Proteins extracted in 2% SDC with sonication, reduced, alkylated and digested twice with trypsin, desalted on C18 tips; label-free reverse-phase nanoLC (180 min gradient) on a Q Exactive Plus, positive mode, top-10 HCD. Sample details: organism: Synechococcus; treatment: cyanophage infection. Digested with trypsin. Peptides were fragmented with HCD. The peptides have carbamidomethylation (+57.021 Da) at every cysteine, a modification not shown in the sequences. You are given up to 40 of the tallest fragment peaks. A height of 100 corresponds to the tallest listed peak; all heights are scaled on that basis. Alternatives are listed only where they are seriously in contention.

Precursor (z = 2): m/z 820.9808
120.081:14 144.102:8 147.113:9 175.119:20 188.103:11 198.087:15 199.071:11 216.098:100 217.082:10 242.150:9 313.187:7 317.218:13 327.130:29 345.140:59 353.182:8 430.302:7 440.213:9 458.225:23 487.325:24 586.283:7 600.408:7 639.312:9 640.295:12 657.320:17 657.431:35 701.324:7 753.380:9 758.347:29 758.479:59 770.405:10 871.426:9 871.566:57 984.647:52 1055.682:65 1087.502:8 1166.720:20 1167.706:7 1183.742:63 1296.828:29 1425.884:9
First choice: NTEIQALITGLGLGIK
Est. probability: 99%
Other possibilities: none
Theoretical neutral mass: 1639.9509 Da | Precursor mass error: -2.3 ppm | Share of listed intensity explained: 86% | Backbone bonds with an ion: 13 of 15
Labelled peaks: 216.098 b2, 1055.682 y11, 1183.742 y12, 345.140 b3, 758.479 y8, 871.566 y9, 984.647 y10, 657.431 y7, 1296.828 y13, 327.130 b3-H2O, 487.325 y5, 458.225 b4, 1166.720 y12-NH3, 657.320 b6, 198.087 b2-H2O, 317.218 y3, 640.295 b6-NH3, 199.071 b2-NH3, 188.103 a2, 770.405 b7, 440.213 b4-H2O, 753.380 b7-NH3, 639.312 b6-H2O, 242.150 internal IQ, 147.113 y1, 313.187 internal IQA, 430.302 y4, 600.408 y6, 586.283 b5